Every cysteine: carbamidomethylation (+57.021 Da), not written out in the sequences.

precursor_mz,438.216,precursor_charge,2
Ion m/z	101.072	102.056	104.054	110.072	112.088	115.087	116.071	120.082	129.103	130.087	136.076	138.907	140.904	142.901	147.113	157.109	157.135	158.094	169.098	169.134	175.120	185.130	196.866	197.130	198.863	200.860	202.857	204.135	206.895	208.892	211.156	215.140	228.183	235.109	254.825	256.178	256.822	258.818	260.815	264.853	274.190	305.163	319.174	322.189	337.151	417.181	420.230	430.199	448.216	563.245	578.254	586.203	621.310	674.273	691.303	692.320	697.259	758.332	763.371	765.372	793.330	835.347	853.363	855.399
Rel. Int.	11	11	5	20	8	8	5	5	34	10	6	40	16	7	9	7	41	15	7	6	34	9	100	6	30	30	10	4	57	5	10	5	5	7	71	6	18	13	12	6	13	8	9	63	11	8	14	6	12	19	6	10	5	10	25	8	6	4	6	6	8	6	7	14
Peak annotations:
175.120 → y1 +R
319.174 → y3 +SG
448.216 → y4 +E
563.245 → y5 +D
691.303 → y6 +Q
185.130 → b2 +AL
157.109 → y1-H2O
158.094 → y1-NH3
674.273 → y6-NH3
337.151 → y6-H2O++
157.135 → a2
101.072 → Imm-Q
102.056 → Imm-E
112.088 → Imm-R-NH3
Best match: ALQDESGR
Confidence in the match: confident
Chemical formula: C34H58N12O15; Share of listed intensity explained: 22%; From protein: Mitochondrial import inner membrane translocase subunit TIM44 (TIM44, Q5A7M2); Organism: Candida albicans

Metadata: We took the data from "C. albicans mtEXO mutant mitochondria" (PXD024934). In terms of species, the sample is from Candida albicans. Conditions of this sample: material: isolated mitochondria; extract: FASP trypsin digest. Digestion: trypsin. Fragmentation by HCD; spectra measured on LTQ Orbitrap Elite.